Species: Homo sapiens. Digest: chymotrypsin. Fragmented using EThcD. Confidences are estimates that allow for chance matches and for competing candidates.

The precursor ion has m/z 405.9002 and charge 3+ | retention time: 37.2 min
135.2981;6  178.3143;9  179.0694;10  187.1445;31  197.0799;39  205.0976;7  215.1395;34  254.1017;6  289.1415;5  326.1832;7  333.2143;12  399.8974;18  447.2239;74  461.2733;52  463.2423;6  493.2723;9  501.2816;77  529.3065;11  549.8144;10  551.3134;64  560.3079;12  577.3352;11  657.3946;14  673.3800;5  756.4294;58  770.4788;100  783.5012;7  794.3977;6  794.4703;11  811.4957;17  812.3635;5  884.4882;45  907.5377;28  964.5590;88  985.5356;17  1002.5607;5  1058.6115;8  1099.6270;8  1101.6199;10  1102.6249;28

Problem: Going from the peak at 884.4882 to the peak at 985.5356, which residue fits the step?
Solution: It works out to 101.0474, which fits threonine (T) (residue mass 101.0477).

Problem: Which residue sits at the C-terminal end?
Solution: Leucine or isoleucine [L/I].

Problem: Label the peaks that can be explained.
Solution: 326.18 -> y3+, 463.24 -> y4+, 673.38 -> y6+, 501.28 -> y9++, 447.22 -> z4+, 560.31 -> z5+, 756.43 -> z7+, 884.49 -> z8+, 985.54 -> z9+, 493.27 -> z9++, 549.81 -> z10++, 215.14 -> b2+, 333.21 -> c3+, 461.27 -> c4+, 657.39 -> c6+, 770.48 -> c7+, 907.54 -> c8+, 964.56 -> c9+, 1101.62 -> c10+, 551.31 -> c10++, 1099.63 -> z10+H+, 187.14 -> a2+, 399.90 -> p-H2O+++

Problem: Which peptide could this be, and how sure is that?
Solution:
1. TITQVPIHGHL, 99%

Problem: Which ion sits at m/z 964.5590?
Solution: Identity of m/z 964.5590: c9+ - the first 9 residues (TITQVPIHG), charge 1+.

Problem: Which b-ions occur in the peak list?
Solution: b2.